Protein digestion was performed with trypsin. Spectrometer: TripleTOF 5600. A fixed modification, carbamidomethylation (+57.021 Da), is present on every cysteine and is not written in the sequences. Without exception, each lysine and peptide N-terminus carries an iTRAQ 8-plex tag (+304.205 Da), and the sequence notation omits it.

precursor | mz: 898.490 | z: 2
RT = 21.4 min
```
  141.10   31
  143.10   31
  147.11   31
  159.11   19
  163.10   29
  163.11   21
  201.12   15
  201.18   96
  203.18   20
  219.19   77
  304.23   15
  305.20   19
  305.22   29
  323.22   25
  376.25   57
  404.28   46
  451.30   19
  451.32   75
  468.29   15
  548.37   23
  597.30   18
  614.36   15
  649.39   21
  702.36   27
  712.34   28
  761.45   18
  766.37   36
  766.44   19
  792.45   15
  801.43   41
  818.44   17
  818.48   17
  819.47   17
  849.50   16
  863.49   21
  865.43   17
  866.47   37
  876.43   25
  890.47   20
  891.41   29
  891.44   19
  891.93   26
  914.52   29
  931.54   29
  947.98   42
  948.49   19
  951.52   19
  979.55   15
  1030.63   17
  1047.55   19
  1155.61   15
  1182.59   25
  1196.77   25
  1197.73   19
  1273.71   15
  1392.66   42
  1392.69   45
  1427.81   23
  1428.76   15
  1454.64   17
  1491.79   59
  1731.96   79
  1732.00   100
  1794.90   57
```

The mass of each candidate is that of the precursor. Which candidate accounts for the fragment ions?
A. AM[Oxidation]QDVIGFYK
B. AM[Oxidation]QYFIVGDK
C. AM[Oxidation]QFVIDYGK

A fits best. Count of matched b and y ions: 10 for A, 3 for B and 3 for C.

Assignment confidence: high, 99%
Peak annotations: y1 451.32, b1 376.25, y4-17 801.43, b4 766.37, y5-17 914.52, y5 931.54, y9-17^2 702.36, b8 1182.59, y3 761.45, y4+i 819.47, b5 865.43, y6 1030.63, y4 818.48, y8 1273.71